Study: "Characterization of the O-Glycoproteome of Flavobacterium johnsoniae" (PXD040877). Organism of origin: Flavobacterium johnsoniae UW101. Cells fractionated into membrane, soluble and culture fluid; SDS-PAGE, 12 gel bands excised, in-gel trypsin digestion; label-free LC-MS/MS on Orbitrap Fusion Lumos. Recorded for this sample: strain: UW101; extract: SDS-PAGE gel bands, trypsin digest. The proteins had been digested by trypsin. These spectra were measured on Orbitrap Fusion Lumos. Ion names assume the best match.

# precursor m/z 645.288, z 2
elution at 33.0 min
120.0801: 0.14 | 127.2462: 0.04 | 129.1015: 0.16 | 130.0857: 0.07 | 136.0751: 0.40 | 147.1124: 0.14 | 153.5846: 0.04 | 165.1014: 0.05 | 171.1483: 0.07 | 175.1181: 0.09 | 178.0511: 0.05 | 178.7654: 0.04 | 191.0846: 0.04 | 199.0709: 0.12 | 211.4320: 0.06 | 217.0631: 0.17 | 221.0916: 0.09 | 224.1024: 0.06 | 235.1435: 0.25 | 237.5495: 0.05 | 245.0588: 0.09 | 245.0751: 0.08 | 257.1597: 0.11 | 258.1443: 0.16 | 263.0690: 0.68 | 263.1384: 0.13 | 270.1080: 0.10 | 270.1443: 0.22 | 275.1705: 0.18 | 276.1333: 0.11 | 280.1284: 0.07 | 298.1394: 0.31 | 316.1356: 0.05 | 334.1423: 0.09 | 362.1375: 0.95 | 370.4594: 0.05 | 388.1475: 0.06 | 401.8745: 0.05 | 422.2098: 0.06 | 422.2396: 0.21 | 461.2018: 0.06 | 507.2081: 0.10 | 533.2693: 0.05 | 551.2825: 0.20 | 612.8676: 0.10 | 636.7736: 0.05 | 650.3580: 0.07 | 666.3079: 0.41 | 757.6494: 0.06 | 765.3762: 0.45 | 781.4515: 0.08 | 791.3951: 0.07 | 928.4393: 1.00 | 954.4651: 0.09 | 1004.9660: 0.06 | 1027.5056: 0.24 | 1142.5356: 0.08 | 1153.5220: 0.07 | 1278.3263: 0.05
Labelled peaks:
y1 +K 147.1124
y2 +Q 275.1705
y3 +F 422.2396
y4 +E 551.2825
y5 +D 666.3079
y6 +V 765.3762
y7 +Y 928.4393
y8 +V 1027.5056
y9 +D 1142.5356
b2 +M(ox)D 263.0690
b3 +V 362.1375
y1-H2O 129.1015
y1-NH3 130.0857
y2-H2O 257.1597
y2-NH3 258.1443
y4-H2O 533.2693
b2-CH4SO 199.0709
b2-H2O 245.0588
b3-CH4SO 298.1394
b4-CH4SO 461.2018
a3 334.1423
p-NH3++ 636.7736
internal-VY-CO 235.1435
internal-DE 245.0751
internal-VY 263.1384
internal-FQ 276.1333
internal-YVDE 507.2081
F immonium 120.0801
Y immonium 136.0751
Best hit: M(ox)DVYVDEFQK
Estimated confidence: 99%
Alternatives: nothing close
Monoisotopic mass: 1288.5646 Da; Explained intensity: 76%; Bonds covered: 9 of 9; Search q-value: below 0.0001; Protein: Fumarate hydratase class I (Fjoh_0881, A5FLK6); Taxon: Flavobacterium johnsoniae; Precursor neutral mass: 1288.561 Da; Stretches of unproven order: none